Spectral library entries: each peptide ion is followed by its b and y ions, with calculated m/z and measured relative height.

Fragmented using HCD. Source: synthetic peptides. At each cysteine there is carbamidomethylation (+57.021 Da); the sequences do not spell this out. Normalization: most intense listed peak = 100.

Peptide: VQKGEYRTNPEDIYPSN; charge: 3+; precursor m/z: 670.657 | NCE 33
(133.061, 25) y1
(220.093, 23) y2
(228.134, 25) b2
(317.146, 100) y3
(356.229, 2) b3
(413.251, 1) b4
(480.209, 6) y4
(538.778, 4) b9^2+
(542.293, 2) b5
(651.826, 5) b11^2+
(709.339, 84) b12^2+
(765.881, 33) b13^2+
(847.413, 12) b14^2+
(861.458, 1) b7
(1076.548, 6) b9
(1417.671, 8) b12
(1530.755, 3) b13

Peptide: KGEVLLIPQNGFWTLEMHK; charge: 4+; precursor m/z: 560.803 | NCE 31
(147.113, 10) y1
(284.172, 10) y2
(315.166, 3) b3
(329.173, 3) y5^2+
(379.697, 4) y6^2+
(414.235, 8) b4
(415.212, 10) y3
(464.224, 2) y11^3+
(496.575, 18) y12^3+
(527.319, 35) b5
(544.255, 22) y4
(546.271, 2) y8^2+
(575.335, 1) b11^2+
(631.803, 5) y10^2+
(640.403, 100) b6
(657.339, 13) y5
(695.832, 5) y11^2+
(744.359, 74) y12^2+
(753.487, 16) b7
(758.387, 18) y6
(792.433, 1) b14^2+
(800.901, 2) y13^2+
(944.466, 11) y7
(1091.534, 2) y8
(1148.556, 5) y9
(1262.599, 15) y10

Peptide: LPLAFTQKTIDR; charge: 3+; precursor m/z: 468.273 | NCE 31
(175.119, 32) y1
(211.144, 42) b2
(252.642, 3) y4^2+
(290.146, 7) y2
(316.690, 3) y5^2+
(324.228, 3) b3
(380.719, 3) y6^2+
(403.230, 15) y3
(431.243, 46) y7^2+
(450.271, 4) b8^2+
(504.278, 49) y4
(504.777, 32) y8^2+
(540.296, 99) y9^2+
(596.838, 100) y10^2+
(632.373, 24) y5
(645.364, 85) y11^2+
(760.431, 12) y6
(861.479, 21) y7
(1008.547, 11) y8
(1079.584, 12) y9
(1192.668, 1) y10

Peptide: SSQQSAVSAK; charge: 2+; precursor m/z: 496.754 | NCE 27
(147.113, 15) y1
(175.071, 27) b2
(218.150, 8) y2
(303.130, 7) b3
(305.182, 54) y3
(404.250, 22) y4
(409.722, 24) y8^2+
(431.188, 7) b4
(453.238, 9) y9^2+
(475.287, 26) y5
(518.221, 4) b5
(562.320, 91) y6
(589.258, 2) b6
(690.378, 100) y7
(818.437, 37) y8
(905.469, 4) y9

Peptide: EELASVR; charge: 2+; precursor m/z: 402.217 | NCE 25
(175.119, 9) y1
(216.632, 1) y4^2+
(259.092, 15) b2
(273.174, 17) y5^2+
(274.187, 13) y2
(361.219, 79) y3
(372.177, 1) b3
(432.257, 100) y4
(545.341, 63) y5
(674.383, 4) y6

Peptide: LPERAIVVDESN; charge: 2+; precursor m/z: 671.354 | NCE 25
(133.061, 45) y1
(211.144, 4) b2
(220.093, 91) y2
(349.135, 12) y3
(390.242, 7) b7^2+
(464.162, 46) y4
(496.288, 4) b4
(497.290, 26) b9^2+
(561.811, 38) b10^2+
(563.231, 32) y5
(567.325, 4) b5
(605.327, 39) b11^2+
(614.812, 18) y11^2+
(680.409, 48) b6
(779.477, 73) b7
(878.546, 100) b8
(993.573, 34) b9
(1122.615, 65) b10
(1209.647, 30) b11
(1228.617, 4) y11

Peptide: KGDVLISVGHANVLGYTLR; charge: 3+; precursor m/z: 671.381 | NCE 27
(175.119, 12) y1
(301.151, 12) b3
(503.788, 75) y9^2+
(513.303, 12) b5
(539.306, 62) b11^2+
(572.317, 25) y10^2+
(596.328, 100) b12^2+
(600.828, 25) y11^2+
(609.336, 88) y5
(645.862, 88) b13^2+
(650.362, 12) y12^2+
(693.878, 62) y13^2+
(702.404, 25) b14^2+
(722.420, 100) y6
(750.420, 50) y14^2+
(806.962, 38) y15^2+
(821.488, 38) y7
(856.496, 25) y16^2+
(869.509, 38) b9
(914.010, 25) y17^2+
(935.531, 88) y8
(942.521, 88) y18^2+
(1006.568, 75) y9
(1200.648, 12) y11

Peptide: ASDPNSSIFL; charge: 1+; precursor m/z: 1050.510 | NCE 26
(279.170, 5) y2
(485.199, 7) b5
(572.231, 21) b6
(659.263, 39) b7
(772.347, 100) b8
(777.414, 34) y7
(892.441, 5) y8
(919.416, 46) b9

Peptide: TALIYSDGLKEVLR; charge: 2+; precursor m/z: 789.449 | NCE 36
(173.092, 77) b2
(175.119, 16) y1
(286.176, 92) b3
(288.203, 4) y2
(387.271, 11) y3
(399.260, 8) b4
(407.761, 4) y7^2+
(465.274, 3) y8^2+
(508.790, 11) y9^2+
(516.314, 11) y4
(590.322, 20) y10^2+
(644.409, 15) y5
(646.864, 9) y11^2+
(703.406, 4) y12^2+
(757.493, 5) y6
(814.515, 66) y7
(929.541, 23) y8
(1016.573, 69) y9
(1179.637, 100) y10
(1292.721, 27) y11
(1405.805, 5) y12

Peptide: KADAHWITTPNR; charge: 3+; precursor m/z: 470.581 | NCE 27
(175.119, 3) y1
(193.611, 2) y3^2+
(244.135, 1) y4^2+
(262.135, 4) b5^2+
(315.166, 3) b3
(355.174, 30) b6^2+
(386.215, 23) y3
(411.716, 12) b7^2+
(444.240, 3) y7^2+
(462.240, 5) b8^2+
(487.262, 19) y4
(512.764, 8) b9^2+
(523.262, 48) b5
(548.288, 8) y9^2+
(588.310, 100) y5
(605.802, 10) y10^2+
(641.320, 36) y11^2+
(701.394, 38) y6
(709.342, 12) b6
(822.426, 1) b7
(887.473, 12) y7

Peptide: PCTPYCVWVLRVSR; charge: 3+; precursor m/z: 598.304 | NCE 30
(175.119, 4) y1
(258.091, 29) b2
(359.138, 11) b3
(458.280, 2) y7^2+
(507.814, 2) y8^2+
(587.829, 7) y9^2+
(669.361, 9) y10^2+
(717.887, 100) y11^2+
(768.411, 70) y12^2+
(848.427, 52) y13^2+